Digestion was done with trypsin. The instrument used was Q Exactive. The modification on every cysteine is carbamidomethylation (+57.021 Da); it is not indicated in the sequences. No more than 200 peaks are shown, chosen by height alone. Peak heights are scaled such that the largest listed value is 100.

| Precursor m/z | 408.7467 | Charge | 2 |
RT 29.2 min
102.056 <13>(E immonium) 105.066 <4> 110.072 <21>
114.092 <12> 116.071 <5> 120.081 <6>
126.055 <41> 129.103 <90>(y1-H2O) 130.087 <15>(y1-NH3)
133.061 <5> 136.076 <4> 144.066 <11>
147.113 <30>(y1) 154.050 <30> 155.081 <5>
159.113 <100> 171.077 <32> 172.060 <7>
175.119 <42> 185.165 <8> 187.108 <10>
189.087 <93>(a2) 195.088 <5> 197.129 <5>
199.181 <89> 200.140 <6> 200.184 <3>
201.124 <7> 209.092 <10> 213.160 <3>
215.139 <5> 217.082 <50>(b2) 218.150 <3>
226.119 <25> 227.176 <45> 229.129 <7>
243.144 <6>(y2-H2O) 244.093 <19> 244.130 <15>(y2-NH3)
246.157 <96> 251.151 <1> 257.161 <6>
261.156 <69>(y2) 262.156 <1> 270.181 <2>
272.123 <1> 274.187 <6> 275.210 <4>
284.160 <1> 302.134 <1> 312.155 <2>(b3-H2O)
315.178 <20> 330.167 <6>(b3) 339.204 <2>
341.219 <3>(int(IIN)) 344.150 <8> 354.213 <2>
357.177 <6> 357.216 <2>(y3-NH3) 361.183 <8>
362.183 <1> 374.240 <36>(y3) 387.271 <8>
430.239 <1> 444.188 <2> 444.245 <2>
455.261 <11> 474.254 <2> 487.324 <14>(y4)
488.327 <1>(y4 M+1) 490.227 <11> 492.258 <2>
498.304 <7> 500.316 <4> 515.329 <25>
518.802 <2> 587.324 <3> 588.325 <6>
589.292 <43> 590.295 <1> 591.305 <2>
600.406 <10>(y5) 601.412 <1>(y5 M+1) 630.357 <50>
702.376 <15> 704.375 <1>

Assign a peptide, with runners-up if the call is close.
{"SELIINK": "98%"}
Another precursor seems to contribute: SVDQLVR/2 at m/z 408.73, with y1 (175.119), b2 (187.108), y2 (274.187), b3 (302.134), y3 (387.271), y4 (515.329), y5 (630.357)